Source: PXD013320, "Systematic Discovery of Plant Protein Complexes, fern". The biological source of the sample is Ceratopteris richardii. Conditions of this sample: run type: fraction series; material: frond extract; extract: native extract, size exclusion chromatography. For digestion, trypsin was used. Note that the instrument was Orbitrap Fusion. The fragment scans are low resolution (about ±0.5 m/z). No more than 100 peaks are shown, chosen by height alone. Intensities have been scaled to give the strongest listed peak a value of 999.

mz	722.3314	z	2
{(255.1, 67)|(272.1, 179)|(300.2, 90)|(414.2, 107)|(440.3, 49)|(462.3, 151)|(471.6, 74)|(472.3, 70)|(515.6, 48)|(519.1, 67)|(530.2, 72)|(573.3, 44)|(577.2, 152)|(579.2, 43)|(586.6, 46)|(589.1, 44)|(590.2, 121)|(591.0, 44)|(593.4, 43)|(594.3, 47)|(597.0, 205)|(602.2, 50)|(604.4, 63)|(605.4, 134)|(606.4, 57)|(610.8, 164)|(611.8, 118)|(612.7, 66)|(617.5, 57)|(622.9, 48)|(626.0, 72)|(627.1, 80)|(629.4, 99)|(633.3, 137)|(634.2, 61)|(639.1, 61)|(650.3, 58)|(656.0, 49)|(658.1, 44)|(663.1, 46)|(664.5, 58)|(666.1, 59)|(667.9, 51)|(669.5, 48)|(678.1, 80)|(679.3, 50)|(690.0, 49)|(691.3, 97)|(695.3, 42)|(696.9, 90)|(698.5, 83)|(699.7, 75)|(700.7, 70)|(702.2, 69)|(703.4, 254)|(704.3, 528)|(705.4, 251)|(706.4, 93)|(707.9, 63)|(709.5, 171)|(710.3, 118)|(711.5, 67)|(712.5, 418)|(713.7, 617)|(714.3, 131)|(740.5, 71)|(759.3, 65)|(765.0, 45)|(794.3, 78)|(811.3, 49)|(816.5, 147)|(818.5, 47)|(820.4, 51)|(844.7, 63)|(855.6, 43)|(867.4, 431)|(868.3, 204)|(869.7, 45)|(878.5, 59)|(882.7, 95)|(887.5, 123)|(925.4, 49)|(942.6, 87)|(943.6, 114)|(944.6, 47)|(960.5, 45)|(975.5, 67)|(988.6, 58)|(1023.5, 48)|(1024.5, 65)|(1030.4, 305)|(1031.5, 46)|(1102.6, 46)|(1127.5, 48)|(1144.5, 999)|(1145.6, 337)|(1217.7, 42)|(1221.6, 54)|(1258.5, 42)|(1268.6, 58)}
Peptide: WINYYANDQEK
P(correct): 0.99
Modified residues: none; Molecular formula: C66H90N16O21; Mass error: +1.1 ppm; Intensity explained: 45%; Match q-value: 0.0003; Precursor neutral mass: 1442.648 Da; Residues whose order the peaks leave open: D8-K11
Interpreted peaks:
272.1,a2
300.2,b2
414.2,b3
519.1,y4
577.2,b4
629.4,y10^2+
633.3,y5
634.2,y5 isotope
704.3,y6
705.4,y6 isotope
713.7,precursor-H2O^2+
714.3,precursor-NH3^2+
794.3,b6-NH3
811.3,b6
867.4,y7
868.3,y7 isotope
925.4,b7
1023.5,b8-NH3
1030.4,y8
1031.5,y8 isotope
1127.5,y9-NH3
1144.5,y9
1145.6,y9 isotope